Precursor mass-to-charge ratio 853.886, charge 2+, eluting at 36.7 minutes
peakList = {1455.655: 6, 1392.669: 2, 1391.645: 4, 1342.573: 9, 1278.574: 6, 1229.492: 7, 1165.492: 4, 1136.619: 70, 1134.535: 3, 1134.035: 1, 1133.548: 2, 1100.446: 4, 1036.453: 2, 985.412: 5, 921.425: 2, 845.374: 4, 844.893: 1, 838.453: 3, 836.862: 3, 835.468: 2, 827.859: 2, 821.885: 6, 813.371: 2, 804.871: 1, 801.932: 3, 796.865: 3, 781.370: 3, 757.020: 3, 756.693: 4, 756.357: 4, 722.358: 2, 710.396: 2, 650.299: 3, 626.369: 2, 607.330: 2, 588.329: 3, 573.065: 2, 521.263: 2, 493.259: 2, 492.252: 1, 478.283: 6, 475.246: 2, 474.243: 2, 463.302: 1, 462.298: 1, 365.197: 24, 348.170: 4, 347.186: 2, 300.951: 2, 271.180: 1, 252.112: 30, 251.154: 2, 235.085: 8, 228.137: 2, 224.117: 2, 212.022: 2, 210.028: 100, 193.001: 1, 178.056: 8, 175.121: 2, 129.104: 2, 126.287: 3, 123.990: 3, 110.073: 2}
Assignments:
175.121  y1 +R
650.299  y6
985.412  y9 +GYD
1100.446  y10 +D
1229.492  y11 +E
1342.573  y12 +I
1455.655  y13 +L
796.865  y14^2 +H
252.112  b2 +NH
365.197  b3 +L
478.283  b4 +I
607.330  b5 +E
722.358  b6 +D
1165.492  y11-CH4SO
1278.574  y12-CH4SO
235.085  b2-NH3
347.186  b3-H2O
348.170  b3-NH3
224.117  a2
821.885  parent-CH4SO^2
845.374  parent-NH3^2
110.073  imm(H)
Peptide candidates:
* NHLIEDGYDEAM[Oxidation]GAR | 99%
Modifications: oxidation on M12
Calculated monoisotopic mass: 1705.7366 Da
Intensity explained: 35%
Bonds covered: 8 of 14
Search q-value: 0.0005
Neutral mass: 1705.757 Da
Stretches of unproven order: G7-D9, E10-A14

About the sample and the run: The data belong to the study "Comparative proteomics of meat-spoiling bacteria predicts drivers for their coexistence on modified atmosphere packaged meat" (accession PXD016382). Conditions of this sample: material: bacterial cells; medium: meat simulation medium; time: exponential growth phase. Cleavage enzyme: trypsin. Instrument = Q Exactive HF-X; fragmentation = HCD.